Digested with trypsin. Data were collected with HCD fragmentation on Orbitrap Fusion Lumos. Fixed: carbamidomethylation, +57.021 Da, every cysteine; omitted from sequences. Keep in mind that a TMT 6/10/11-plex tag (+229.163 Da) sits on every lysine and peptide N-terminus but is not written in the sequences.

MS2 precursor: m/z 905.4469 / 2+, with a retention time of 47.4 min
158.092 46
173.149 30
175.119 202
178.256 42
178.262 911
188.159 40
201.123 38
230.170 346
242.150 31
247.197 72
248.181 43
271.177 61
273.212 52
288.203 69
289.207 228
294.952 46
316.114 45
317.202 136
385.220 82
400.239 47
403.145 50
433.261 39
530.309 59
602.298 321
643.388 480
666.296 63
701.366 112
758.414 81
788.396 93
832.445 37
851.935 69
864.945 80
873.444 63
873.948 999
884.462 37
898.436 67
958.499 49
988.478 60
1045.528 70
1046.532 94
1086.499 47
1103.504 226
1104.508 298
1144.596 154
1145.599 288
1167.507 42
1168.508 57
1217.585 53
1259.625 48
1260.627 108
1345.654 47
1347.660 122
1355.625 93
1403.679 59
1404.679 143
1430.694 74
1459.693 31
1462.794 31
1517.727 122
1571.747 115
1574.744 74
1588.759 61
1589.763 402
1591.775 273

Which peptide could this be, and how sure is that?
SM(ox)SDVSAEDIQNLR
Conf.: confident

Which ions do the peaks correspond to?
* 158.09 = y1-17
* 175.12 = y1
* 230.17 = intact tag
* 271.18 = y2-17
* 288.20 = y2
* 289.21 = a1
* 316.11 = int AED
* 317.20 = b1
* 385.22 = y3-17
* 400.24 = b2-64
* 403.15 = int SAED
* 530.31 = y4
* 602.30 = b4-64
* 643.39 = y5
* 666.30 = b4
* 701.37 = b5-64
* 758.41 = y6
* 788.40 = b6-64
* 873.44 = parent-64(2+)
* 958.50 = y8
* 988.48 = b8-64
* 1045.53 = y9
* 1103.50 = b9-64
* 1104.51 = b9-64 M+1
* 1144.60 = y10
* 1167.51 = b9
* 1168.51 = b9 M+1
* 1259.63 = y11

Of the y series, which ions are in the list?
y1, y2, y4, y5, y6, y8, y9, y10 and y11.

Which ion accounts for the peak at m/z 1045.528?
The identity of the m/z 1045.528 peak is y9: the last 9 residues (SAEDIQNLR), charge 1+.